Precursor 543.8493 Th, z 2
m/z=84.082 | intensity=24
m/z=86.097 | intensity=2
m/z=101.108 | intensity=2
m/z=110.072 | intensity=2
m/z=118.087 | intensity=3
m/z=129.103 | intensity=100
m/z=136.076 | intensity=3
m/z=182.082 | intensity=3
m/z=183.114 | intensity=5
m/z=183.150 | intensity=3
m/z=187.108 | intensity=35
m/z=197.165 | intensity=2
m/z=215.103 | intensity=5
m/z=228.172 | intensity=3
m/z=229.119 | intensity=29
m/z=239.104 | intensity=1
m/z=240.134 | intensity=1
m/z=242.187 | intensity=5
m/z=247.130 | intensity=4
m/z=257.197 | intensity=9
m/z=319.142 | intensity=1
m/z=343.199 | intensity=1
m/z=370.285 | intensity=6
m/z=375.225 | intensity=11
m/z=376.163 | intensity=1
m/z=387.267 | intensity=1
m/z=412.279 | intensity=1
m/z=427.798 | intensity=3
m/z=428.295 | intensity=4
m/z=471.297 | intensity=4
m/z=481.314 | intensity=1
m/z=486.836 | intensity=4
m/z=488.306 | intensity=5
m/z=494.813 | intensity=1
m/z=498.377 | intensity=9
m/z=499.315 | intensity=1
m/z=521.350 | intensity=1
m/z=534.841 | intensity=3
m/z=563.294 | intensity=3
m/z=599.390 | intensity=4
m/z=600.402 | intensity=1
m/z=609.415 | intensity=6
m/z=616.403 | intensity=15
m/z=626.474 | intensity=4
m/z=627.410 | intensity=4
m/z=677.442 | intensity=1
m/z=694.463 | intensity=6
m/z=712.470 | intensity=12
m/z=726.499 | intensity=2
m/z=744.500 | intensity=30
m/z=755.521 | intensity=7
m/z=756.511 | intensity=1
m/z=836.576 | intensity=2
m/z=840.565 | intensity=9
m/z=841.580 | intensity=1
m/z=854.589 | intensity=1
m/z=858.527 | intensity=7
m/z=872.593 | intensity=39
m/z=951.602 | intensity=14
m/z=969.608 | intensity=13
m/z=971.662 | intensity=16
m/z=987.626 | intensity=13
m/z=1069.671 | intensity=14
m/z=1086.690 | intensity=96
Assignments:
84.082: imm(K-NH3)
86.097: imm(L/I)
101.108: imm(K)
118.087: y1
187.108: a2
215.103: b2
228.172: internal VK
229.119: y2-H2O
242.187: internal KI
247.130: y2
257.197: internal KK
343.199: b3
375.225: y3
412.279: b7-NH3++
427.798: y7-H2O++
428.295: y7-NH3++
471.297: b4
488.306: y4
498.377: internal KKKI
534.841: parent-H2O++
599.390: b5
616.403: y5
694.463: b6-H2O
712.470: b6
726.499: y6-H2O
744.500: y6
840.565: b7
854.589: y7-H2O
872.593: y7
951.602: b8-H2O
969.608: b8
971.662: y8
1086.690: parent
Shortlist:
  DVKKKIKEV (prob. 99%)
Chemical formula: C49H91N13O14
Monoisotopic mass: 1085.6808 Da
Backbone bonds with an ion: 8 of 8
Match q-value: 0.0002
Species: Homo sapiens
Observed mass: 1085.684 Da
Residues whose order the peaks leave open: none

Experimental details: Sample origin: Homo sapiens. Protease treatment was omitted before the peptides were measured. The instrument used was orbitrap.